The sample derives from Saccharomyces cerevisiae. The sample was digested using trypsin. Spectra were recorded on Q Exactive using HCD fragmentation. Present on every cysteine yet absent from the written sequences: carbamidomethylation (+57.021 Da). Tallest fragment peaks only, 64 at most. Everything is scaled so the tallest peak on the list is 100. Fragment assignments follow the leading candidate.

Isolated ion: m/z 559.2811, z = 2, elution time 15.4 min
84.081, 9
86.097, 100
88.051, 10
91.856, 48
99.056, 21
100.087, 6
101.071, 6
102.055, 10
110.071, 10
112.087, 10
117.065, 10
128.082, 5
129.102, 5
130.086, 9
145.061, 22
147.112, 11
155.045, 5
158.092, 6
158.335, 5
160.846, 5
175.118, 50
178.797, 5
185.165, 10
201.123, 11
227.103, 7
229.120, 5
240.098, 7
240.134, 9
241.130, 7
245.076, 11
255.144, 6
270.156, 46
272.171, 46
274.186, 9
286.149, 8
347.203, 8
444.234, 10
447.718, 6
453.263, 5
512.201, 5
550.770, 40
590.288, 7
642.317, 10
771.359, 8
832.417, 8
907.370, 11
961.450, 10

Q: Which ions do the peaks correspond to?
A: 175.118 [y1 +R], 347.203 [y3 +TA], 590.288 [y5 +NE], 832.417 [y7 +IE], 961.450 [y8 +E], 286.149 [b2 +RE], 642.317 [b5 +IEN], 771.359 [b6 +E], 158.092 [y1-NH3], 550.770 [prec-NH3²⁺], 86.097 [Imm-L/I], 102.055 [Imm-E], 112.087 [Imm-R-NH3]

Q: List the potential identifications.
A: REIENETAR, very high

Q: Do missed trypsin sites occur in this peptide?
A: Total missed: 1 (after R1).